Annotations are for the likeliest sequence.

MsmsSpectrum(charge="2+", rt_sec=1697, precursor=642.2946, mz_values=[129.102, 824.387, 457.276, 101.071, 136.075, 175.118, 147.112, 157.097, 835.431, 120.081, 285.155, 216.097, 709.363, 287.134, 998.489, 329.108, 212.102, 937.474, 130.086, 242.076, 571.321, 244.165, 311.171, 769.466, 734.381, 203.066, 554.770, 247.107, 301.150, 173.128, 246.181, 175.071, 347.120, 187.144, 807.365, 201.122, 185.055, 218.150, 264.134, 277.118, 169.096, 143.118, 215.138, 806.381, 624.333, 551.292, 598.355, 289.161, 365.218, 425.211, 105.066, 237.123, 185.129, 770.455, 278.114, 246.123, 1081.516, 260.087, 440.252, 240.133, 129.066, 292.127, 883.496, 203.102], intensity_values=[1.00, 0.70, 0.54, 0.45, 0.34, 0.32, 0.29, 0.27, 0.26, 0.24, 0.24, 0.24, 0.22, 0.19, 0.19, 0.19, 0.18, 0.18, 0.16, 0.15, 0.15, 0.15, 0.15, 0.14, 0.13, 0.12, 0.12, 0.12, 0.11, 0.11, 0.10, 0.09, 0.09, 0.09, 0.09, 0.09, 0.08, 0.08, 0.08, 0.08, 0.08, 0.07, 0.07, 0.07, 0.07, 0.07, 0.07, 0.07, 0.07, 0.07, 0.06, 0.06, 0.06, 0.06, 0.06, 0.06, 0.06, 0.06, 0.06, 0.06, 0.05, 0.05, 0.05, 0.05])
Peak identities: 824.387 [y7], 136.075 [Y immonium], 175.118 [y1], 709.363 [y6], 329.108 [b4-H2O], 937.474 [y8], 242.076 [b3-H2O], 203.066 [b2], 175.071 [a2], 347.120 [b4], 807.365 [y7-NH3], 185.055 [b2-H2O], 806.381 [y7-H2O], 551.292 [y4], 289.161 [y2], 1081.516 [y10], 260.087 [b3]
Proposed peptide: DSGSLN[Deamidated]GTYVNR (confident, 99%)
Modified residues: deamidation on N6
Elemental formula: C52H82N16O22
Calculated mass: 1282.5790 Da
Mass error: -3.4 ppm
Cleavages seen: 8 of 11
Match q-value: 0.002
Precursor neutral mass: 1282.575 Da
Stretches of unproven order: D1-S2, G7-T8, Y9-V10

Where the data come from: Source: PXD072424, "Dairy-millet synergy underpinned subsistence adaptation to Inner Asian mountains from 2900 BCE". Digestion enzyme: trypsin. The instrument was Q Exactive HF.